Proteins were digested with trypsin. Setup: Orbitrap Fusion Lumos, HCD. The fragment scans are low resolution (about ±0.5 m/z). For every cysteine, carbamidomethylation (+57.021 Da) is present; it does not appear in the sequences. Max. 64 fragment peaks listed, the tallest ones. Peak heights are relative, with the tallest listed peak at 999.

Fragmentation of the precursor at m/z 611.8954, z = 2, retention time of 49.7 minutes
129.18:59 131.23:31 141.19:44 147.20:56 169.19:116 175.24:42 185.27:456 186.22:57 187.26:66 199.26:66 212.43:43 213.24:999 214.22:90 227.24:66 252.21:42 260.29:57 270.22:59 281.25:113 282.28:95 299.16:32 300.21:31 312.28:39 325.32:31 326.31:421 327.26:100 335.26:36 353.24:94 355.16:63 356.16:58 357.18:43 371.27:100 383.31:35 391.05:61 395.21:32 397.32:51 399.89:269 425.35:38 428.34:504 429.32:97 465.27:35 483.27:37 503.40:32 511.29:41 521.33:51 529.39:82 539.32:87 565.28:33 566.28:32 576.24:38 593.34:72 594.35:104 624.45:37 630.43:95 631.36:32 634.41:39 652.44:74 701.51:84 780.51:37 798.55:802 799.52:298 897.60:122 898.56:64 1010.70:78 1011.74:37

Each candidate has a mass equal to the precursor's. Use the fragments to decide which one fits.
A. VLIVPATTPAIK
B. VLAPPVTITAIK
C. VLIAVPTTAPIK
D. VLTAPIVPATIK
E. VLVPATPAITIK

The answer is A. Count of matched b and y ions: 14 for A, 4 for B, 12 for C, 6 for D and 5 for E.

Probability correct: 0.99
Peaks accounted for: y1+ at 147.20 | y2+ at 260.29 | y4+ at 428.34 | y5+ at 529.39 | y6+ at 630.43 | y7+ at 701.51 | y8+ at 798.55 | y8++ at 399.89 | y9+ at 897.60 | y10+ at 1010.70 | b2+ at 213.24 | b3+ at 326.31 | b4+ at 425.35 | y1-H2O+ at 129.18 | y5-H2O+ at 511.29 | y8-H2O+ at 780.51 | a2+ at 185.27 | a4+ at 397.32 | y4+ isotope at 429.32 | y6+ isotope at 631.36 | y8+ isotope at 799.52 | y9+ isotope at 898.56 | y10+ isotope at 1011.74